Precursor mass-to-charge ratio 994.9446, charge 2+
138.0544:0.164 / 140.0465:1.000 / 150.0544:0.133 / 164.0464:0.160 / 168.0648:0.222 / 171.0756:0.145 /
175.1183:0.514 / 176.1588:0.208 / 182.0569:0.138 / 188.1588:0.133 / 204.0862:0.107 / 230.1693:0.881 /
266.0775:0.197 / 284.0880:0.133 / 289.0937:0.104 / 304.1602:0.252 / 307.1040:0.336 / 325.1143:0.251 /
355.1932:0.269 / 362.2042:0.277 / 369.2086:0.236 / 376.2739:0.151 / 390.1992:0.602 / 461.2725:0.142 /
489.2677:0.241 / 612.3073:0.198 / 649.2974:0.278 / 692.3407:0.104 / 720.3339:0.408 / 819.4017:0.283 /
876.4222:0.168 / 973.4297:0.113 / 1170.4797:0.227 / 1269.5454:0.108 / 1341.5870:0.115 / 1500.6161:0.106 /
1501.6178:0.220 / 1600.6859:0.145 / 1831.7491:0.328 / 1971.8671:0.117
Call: [TMT6plex]-C[Carbamidomethyl]VC[Carbamidomethyl]AVGFTGNTC[Carbamidomethyl]EER
How sure: 0.99
Modifications: a TMT 6/10/11-plex tag on the N-terminus, carbamidomethylation on C1, carbamidomethylation on C3 and carbamidomethylation on C12
Mass error: -0.3 ppm
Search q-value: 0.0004
Protein match: Uncharacterized protein (NEMVEDRAFT_v1g203270, A7RWN6)
Residues: 237-251
Taxon: Nematostella vectensis
Order not fixed by the main ion series: F7-E13
Labelled peaks: 175.12 [y1+]; 230.17 [tag ion]; 304.16 [y2+]; 362.20 [a1+]; 390.20 [b1+]; 461.27 [a2+]; 489.27 [b2+]; 649.30 [b3+]; 692.34 [a4+]; 720.33 [b4+]; 819.40 [b5+]; 876.42 [b6+]; 1170.48 [y10+]; 1269.55 [y11+]; 1500.62 [y13+]

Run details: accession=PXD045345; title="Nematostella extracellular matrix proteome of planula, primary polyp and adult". The sample material stems from Nematostella vectensis. Conditions of this sample: material: decellularized mesoglea (extracellular matrix). The peptides come from proteins digested with trypsin. These spectra were measured on Q Exactive.